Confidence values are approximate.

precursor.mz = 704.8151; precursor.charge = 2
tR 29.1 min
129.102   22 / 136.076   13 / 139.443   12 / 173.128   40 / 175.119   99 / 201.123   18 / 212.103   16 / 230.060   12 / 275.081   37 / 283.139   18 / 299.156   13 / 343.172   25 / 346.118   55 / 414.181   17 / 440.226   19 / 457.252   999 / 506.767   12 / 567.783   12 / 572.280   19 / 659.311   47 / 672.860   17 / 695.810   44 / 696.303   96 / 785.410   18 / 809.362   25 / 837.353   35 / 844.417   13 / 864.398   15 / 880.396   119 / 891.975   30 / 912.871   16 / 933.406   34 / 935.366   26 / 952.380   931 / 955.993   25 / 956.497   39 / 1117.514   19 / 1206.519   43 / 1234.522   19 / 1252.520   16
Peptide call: C(+57.02)NAIINEDPNAR and a sodium ion in place of a proton (+21.982 Da), position not fixed by the fragments, fairly high, 90%
Protein's organism: Homo sapiens
Ion assignments: y1 = 175.12, int PN = 212.10, b2 = 275.08, int PNA = 283.14, y3-NH3 = 343.17, b3 = 346.12, y4-NH3 = 440.23, y4 = 457.25, y10^2 = 567.78, b5 = 572.28, precursor-H2O^2 = 695.81, precursor-NH3^2 = 696.30, a7 = 809.36, b7 = 837.35, y8-NH3 = 933.41, b8 = 952.38, a11 = 1206.52, b11 = 1234.52

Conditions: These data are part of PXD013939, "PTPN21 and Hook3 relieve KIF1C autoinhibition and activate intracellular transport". Origin (species): Homo sapiens. The sample: material: purified recombinant KIF1C-GFP; treatment: none (KIF1C alone); salt: 500 mM NaCl. Cleavage enzyme: trypsin. The data come from Orbitrap Fusion.